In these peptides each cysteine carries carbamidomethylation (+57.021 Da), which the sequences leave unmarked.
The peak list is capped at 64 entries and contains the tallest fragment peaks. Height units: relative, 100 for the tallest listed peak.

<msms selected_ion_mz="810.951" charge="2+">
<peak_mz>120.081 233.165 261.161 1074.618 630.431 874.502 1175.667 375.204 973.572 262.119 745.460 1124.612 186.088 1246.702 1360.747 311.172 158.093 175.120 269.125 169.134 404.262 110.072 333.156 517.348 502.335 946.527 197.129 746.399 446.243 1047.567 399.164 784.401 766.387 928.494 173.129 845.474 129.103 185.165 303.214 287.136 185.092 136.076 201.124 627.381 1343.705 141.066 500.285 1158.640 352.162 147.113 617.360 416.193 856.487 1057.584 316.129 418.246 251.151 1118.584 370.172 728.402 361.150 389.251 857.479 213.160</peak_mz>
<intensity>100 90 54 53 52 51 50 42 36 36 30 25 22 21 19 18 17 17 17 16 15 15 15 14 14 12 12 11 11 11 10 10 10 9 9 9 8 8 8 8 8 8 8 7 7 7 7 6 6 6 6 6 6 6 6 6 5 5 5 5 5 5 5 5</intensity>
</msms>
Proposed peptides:
- LFNATTVEDLITRK [very strong]
Modified residues: none
Molecular formula: C72H121N19O23
Explained intensity: 72%
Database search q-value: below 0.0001
Measured neutral mass: 1619.887 Da
Peak annotations: 120.08 = imm. F | 129.10 = y1-H2O | 147.11 = y1 | 158.09 = internal-NA-CO | 173.13 = internal-TV-CO | 186.09 = internal-NA | 201.12 = internal-TV | 233.17 = a2 | 261.16 = b2 | 262.12 = internal-FN | 269.13 = internal-NAT-H2O | 287.14 = internal-NAT | 303.21 = y2 | 333.16 = internal-FNA | 375.20 = b3 | 404.26 = y3 | 418.25 = a4 | 446.24 = b4 | 517.35 = y4 | 630.43 = y5 | 745.46 = y6 | 856.49 = y7-H2O | 857.48 = y7-NH3 | 874.50 = y7 | 973.57 = y8 | 1057.58 = y9-NH3 | 1074.62 = y9 | 1158.64 = y10-NH3 | 1175.67 = y10 | 1246.70 = y11 | 1360.75 = y12

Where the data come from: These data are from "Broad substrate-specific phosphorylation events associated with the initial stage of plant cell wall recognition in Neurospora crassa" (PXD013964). The sample was prepared from Neurospora crassa. Experimental condition: strain: FGSC 2489; genotype: wild type; medium: Vogel's salts, pre-grown on 2% sucrose; treatment: cellobiose; dose: 0.5%; time: 2 minute. The proteins had been digested by trypsin. MS/MS acquired on Q Exactive.